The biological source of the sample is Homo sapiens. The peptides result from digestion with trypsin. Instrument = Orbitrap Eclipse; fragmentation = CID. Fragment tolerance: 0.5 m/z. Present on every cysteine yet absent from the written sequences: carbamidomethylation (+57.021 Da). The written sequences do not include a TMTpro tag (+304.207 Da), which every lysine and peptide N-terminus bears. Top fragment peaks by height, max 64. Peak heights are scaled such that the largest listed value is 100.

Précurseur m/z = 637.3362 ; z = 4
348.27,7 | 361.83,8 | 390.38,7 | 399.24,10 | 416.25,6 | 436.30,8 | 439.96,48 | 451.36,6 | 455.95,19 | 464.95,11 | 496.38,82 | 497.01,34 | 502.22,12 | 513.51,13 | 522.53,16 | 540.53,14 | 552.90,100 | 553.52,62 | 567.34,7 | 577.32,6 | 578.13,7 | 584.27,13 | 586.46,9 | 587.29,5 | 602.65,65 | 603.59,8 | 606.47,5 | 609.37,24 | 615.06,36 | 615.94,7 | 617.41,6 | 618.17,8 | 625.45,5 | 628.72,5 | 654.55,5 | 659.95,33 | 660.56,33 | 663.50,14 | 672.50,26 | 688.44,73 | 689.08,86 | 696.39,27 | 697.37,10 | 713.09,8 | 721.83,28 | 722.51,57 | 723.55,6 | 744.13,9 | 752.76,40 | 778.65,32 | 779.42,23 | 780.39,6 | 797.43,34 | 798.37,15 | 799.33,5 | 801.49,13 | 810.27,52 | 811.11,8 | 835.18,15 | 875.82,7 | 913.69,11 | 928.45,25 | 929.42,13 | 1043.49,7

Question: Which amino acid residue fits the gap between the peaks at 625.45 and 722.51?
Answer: The gap comes to 97.06. The residue that fits is proline (P), residue mass 97.05.

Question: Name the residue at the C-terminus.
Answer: Lysine, symbol K.

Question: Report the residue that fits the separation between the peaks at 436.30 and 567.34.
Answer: gap=131.04; residue=methionine (M); residue mass=131.04

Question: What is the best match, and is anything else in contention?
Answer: MMETMDQGDVIIRPSSK - 99%

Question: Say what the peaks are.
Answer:
ion	m/z
y4++	361.83
b1+	436.30
y5++	439.96
y1+	451.36
b5++	464.95
y11+++	502.22
y12+++	540.53
y7++	552.90
b2+	567.34
y13+++	584.27
b7++	586.46
y8++	602.65
b8++	615.06
y3+	625.45
y9++	659.95
b9-H2O++	663.50
b9++	672.50
y10++	688.44
b3+	696.39
b3+ isotope	697.37
b10-H2O++	713.09
b10++	721.83
y4+	722.51
y4+ isotope	723.55
y11++	752.76
b11++	778.65
b4+	797.43
b4+ isotope	798.37
y12++	810.27
b12++	835.18
y13++	875.82
b5+	928.45
b5+ isotope	929.42
b6+	1043.49

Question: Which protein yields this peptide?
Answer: Transcription elongation factor SPT6 (SUPT6H, Q7KZ85), residues 1346 to 1362.

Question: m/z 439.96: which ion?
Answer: m/z: 439.96 | Ion: y5++ | Description: the last 5 residues (RPSSK), charge 2+

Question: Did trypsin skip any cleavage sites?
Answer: Missed sites: 0.

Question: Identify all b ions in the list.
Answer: b1, b2, b3, b4, b5, b6, b7, b8, b9, b10, b11 and b12.